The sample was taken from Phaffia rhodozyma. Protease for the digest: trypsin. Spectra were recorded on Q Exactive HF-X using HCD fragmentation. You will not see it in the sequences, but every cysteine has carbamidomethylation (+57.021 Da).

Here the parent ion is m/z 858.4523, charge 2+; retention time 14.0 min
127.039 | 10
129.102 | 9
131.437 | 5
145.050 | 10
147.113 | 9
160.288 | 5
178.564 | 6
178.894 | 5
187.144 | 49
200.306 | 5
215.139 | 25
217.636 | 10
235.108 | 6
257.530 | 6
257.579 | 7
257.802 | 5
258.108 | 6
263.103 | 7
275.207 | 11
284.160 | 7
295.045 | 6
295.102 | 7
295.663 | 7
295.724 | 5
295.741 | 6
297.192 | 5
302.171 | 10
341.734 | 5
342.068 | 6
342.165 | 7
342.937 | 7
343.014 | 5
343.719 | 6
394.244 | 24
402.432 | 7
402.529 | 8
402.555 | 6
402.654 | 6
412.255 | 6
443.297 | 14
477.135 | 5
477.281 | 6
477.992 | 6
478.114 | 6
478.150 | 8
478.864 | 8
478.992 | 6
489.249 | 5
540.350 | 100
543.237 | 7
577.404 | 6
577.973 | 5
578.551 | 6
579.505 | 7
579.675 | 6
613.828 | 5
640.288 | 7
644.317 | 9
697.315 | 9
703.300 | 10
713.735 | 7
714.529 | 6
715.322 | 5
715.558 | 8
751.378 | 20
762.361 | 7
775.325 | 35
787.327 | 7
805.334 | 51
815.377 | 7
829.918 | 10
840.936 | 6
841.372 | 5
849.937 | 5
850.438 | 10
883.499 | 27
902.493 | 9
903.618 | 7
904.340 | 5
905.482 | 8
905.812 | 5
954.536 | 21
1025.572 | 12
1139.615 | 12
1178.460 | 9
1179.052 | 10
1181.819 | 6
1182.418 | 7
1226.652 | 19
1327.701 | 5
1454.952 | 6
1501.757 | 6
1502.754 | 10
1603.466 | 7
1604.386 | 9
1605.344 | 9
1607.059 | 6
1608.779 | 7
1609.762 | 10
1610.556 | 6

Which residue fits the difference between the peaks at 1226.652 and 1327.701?
Subtraction gives 101.049, which matches the residue mass of threonine (T) (101.048).

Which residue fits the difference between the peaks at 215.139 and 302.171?
The step is 87.032; serine (S) has residue mass 87.032 and matches it.

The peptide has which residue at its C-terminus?
The residue is lysine (K).

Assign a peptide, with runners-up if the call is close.
TLSSTSNAASQQPPAKK (confident)

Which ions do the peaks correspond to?
y1	147.113
y2	275.207
y4	443.297
y5	540.350
y8	883.499
y9	954.536
y10	1025.572
y11	1139.615
y12	1226.652
y12++	613.828
y13	1327.701
y15	1501.757
y15++	751.378
b2	215.139
b3	302.171
b8	762.361
y1-H2O	129.102
b3-H2O	284.160
a2	187.144
parent-NH3++	849.937
internal-PAK	297.192
internal-PPAK	394.244
parent-NH3++ 13C	850.438
y15 13C	1502.754